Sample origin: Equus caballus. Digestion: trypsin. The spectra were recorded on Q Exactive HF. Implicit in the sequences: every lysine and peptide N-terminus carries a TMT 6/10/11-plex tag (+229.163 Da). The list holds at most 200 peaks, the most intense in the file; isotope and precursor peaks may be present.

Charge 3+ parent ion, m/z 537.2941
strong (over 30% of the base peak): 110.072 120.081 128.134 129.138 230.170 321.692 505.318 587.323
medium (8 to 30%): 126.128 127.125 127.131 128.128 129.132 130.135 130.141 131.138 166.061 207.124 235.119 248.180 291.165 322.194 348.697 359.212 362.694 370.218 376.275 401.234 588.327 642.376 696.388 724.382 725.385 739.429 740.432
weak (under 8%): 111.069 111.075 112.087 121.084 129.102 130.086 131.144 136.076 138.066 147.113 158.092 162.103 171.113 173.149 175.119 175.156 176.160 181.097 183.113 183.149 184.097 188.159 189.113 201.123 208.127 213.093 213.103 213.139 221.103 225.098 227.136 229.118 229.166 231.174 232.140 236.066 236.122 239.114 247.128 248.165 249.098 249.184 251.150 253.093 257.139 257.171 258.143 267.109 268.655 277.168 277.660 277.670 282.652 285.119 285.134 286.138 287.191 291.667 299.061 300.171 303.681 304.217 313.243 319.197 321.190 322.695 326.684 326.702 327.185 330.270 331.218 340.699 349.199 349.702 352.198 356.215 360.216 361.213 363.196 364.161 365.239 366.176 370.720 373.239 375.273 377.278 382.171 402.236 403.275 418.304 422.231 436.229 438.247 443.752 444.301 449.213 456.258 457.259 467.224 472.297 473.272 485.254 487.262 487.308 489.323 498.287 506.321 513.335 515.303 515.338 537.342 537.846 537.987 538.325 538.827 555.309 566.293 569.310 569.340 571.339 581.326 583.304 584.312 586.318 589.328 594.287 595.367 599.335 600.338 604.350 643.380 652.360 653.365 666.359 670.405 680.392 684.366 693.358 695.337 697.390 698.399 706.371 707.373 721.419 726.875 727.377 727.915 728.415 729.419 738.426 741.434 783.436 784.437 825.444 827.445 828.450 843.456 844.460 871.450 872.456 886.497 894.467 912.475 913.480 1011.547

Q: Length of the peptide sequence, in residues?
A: Number of residues: 9.

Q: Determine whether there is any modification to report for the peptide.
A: No.

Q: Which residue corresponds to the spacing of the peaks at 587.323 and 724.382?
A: The gap comes to 137.059. The residue that fits is histidine (H), residue mass 137.059.

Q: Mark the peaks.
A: y1 at 376.275; y2 at 505.318; y3 at 642.376; y3++ at 321.692; y4 at 739.429; y4++ at 370.218; y5 at 886.497; y5++ at 443.752; b1 at 359.212; b2 at 472.297; b3 at 587.323; b4 at 724.382; b4++ at 362.694; b5 at 871.450; b5++ at 436.229; y2-H2O at 487.308; y4-H2O at 721.419; y4-H2O++ at 361.213; b3-H2O at 569.310; b4-H2O at 706.371; a1 at 331.218; a2 at 444.301; a4 at 696.388; a5 at 843.456; int LD-CO at 201.123; int PH-CO at 207.124; int DH-CO at 225.098; int LD at 229.118; int PH at 235.119; int HE-CO at 239.114; int HE-H2O at 249.098; int DH at 253.093; int HF-CO at 257.139; int HE at 267.109; int HF at 285.134; int PHE at 364.161; int LDH at 366.176; imm. H at 110.072; imm. F at 120.081; whole tag at 230.170; reporter at 126.128; reporter at 127.125; reporter at 127.131; reporter at 128.128; reporter at 128.134; reporter at 129.132; reporter at 129.138; reporter at 130.135; reporter at 130.141; reporter at 131.138; reporter at 131.144; imm. H 13C at 111.075; imm. F 13C at 121.084; int PH-CO 13C at 208.127; whole tag 13C at 231.174; int PH 13C at 236.122; int HF-CO 13C at 258.143; int HF 13C at 286.138; y3++ 13C at 322.194; y3++ 13C2 at 322.695; b1 13C at 360.216; b4++ 13C at 363.196; y4++ 13C at 370.720; y1 13C at 377.278; y2 13C at 506.321; b3 13C at 588.327; b3 13C2 at 589.328; y3 13C at 643.380; a4 13C at 697.390; b4-H2O 13C at 707.373; b4 13C at 725.385; y4 13C at 740.432; y4 13C2 at 741.434; a5 13C at 844.460; b5 13C at 872.456

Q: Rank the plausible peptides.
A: ELDHFPHEK (prob. 99%)